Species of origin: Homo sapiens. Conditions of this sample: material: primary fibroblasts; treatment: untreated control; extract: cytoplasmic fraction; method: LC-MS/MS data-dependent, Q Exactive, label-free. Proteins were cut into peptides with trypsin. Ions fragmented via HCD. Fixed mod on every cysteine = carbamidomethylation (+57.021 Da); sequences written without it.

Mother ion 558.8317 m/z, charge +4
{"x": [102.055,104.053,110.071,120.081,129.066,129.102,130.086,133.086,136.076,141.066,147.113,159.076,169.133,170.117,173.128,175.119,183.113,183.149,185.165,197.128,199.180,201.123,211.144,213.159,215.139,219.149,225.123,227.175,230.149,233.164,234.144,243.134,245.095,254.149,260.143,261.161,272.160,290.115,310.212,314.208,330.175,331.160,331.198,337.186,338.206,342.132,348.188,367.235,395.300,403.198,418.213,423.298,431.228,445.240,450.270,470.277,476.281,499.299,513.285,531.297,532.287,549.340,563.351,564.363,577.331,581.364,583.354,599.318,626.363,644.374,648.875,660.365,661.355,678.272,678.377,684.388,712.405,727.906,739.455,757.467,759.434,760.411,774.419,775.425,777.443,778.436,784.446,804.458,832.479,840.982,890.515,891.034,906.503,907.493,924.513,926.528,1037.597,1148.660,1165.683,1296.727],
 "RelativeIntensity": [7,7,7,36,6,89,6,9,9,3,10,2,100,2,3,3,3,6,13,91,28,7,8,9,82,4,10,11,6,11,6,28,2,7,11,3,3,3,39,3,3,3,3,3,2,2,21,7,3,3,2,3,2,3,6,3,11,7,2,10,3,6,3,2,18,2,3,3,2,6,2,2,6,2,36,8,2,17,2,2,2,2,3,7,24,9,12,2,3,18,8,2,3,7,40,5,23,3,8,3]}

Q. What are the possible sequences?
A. ELLPVLISAMKIFVTTKNSK
Est. probability: 0.99

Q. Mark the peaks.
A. 102.055 (a1) | 104.053 (immonium M) | 120.081 (immonium F) | 129.102 (y1-18) | 130.086 (y1-17) | 141.066 (int SA-18) | 147.113 (y1) | 159.076 (int SA) | 169.133 (int PV-28) | 173.128 (int IS-28) | 183.113 (int IS-18) | 183.149 (int LP-28) | 185.165 (int VL-28) | 197.128 (int PV) | 199.180 (int LL-28) | 201.123 (int IS) | 211.144 (int LP) | 213.159 (int VL) | 215.139 (a2) | 225.123 (b2-18) | 227.175 (int LL) | 230.149 (int TK) | 233.164 (int IF-28) | 234.144 (y2) | 243.134 (b2) | 254.149 (int ISA-18) | 260.143 (int MK) | 261.161 (int IF) | 272.160 (int ISA) | 290.115 (int SAM) | 310.212 (int LPV) | 314.208 (int LIS) | 330.175 (y3-18) | 331.160 (y3-17) | 331.198 (int TTK) | 338.206 (b3-18) | 348.188 (y3) | 403.198 (int ISAM) | 418.213 (int SAMK) | 423.298 (int LLPV) | 445.240 (int TTKN) | 476.281 (y4) | 577.331 (y5) | 581.364 (int PVLISA) | 583.354 (y10(2+)) | 626.363 (y17(3+)) | 648.875 (y11(2+)) | 660.365 (y6-18) | 661.355 (y6-17) | 678.377 (y6) | 684.388 (y12(2+)) | 727.906 (y13(2+)) | 759.434 (y7-18) | 760.411 (y7-17) | 777.443 (y7) | 784.446 (y14(2+)) | 832.479 (y15-17(2+)) | 840.982 (y15(2+)) | 890.515 (y16(2+)) | 906.503 (y8-18) | 907.493 (y8-17) | 924.513 (y8) | 1037.597 (y9) | 1148.660 (y10-17) | 1165.683 (y10) | 1296.727 (y11)

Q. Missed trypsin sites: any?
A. Uncut after K11 and K17; total 2.

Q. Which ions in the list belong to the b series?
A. b2.